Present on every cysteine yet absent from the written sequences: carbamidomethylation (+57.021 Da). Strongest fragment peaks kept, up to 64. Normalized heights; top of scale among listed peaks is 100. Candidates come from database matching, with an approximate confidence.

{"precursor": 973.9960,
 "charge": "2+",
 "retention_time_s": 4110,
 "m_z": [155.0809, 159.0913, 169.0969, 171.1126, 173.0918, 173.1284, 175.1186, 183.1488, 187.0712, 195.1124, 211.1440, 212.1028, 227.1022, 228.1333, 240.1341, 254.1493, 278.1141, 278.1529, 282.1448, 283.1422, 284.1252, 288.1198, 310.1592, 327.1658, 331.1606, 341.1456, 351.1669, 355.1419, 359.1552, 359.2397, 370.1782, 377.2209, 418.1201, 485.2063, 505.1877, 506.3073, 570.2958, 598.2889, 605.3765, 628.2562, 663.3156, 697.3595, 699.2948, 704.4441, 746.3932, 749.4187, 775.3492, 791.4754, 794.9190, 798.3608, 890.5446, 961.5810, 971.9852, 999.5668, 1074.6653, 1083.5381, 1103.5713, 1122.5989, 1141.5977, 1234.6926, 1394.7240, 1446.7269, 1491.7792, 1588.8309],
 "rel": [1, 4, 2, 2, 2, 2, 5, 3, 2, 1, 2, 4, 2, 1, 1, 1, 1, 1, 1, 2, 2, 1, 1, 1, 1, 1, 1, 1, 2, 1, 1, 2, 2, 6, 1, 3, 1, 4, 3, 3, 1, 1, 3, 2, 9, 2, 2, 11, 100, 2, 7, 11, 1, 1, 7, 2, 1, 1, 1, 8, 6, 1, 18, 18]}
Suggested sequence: ATGEPPCCLAVSVVFALR
Assignment confidence: firm
Alternative assignments: none close
Mods: only the fixed ones
Elemental formula: C85H139N23O25S2
Theoretical neutral mass: 1945.9754 Da
Fragment assignments: 155.0809 b2-H2O, 171.1126 internal AV, 173.0918 b2, 175.1186 y1, 187.0712 internal GE, 195.1124 internal PP, 212.1028 b3-H2O, 227.1022 internal EP, 284.1252 internal GEP, 288.1198 internal TGE, 331.1606 a4, 341.1456 b4-H2O, 355.1419 internal PPC, 359.1552 b4, 359.2397 y3, 418.1201 internal PCC, 505.1877 internal CCLA, 506.3073 y4, 605.3765 y5, 628.2562 internal PPCCL, 699.2948 internal PPCCLA, 704.4441 y6, 746.3932 y13++, 791.4754 y7, 794.9190 y14++, 890.5446 y8, 961.5810 y9, 1074.6653 y10, 1234.6926 y11, 1394.7240 y12, 1491.7792 y13, 1588.8309 y14

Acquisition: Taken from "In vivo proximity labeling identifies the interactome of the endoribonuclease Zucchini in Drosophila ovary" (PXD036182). The specimen is from Drosophila melanogaster. The sample: material: ovary; genotype: transgenic Zucchini-TurboID; treatment: bait: Zucchini-TurboID; extract: streptavidin-enriched biotinylated peptides. Protein cleavage by trypsin. The fragmentation method was HCD, and the measurements were made on Orbitrap Eclipse.